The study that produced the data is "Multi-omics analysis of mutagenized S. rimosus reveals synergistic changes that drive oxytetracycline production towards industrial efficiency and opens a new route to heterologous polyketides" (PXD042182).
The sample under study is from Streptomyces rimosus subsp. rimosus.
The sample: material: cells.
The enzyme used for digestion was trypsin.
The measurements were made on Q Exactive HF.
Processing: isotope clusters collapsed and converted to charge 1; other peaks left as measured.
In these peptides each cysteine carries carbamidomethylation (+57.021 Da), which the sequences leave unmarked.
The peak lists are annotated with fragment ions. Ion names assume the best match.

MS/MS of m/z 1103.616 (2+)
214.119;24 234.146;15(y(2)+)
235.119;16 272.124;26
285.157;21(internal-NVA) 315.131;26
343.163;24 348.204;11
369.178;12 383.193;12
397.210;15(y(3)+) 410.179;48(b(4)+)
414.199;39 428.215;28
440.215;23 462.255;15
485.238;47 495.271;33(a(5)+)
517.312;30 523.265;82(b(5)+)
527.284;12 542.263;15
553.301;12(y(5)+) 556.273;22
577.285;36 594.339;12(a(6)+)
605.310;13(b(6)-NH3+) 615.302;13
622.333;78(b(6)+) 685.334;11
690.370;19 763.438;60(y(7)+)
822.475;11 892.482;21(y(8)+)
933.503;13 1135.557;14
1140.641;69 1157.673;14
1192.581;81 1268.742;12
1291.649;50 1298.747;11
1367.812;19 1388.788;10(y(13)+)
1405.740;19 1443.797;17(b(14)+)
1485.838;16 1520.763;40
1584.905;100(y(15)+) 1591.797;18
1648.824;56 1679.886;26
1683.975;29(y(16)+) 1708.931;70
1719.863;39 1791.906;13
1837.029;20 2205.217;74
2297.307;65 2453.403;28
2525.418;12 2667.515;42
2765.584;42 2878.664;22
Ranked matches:
1. NGTHIVPVVNVAIEPLGVYSK (highly likely)
Chemical formula: C101H164N26O29; Theoretical neutral mass: 2205.2158 Da; Protein: Lipoprotein (SRIMR7_33985, A0ABY3ZBL7); Organism: Streptomyces rimosus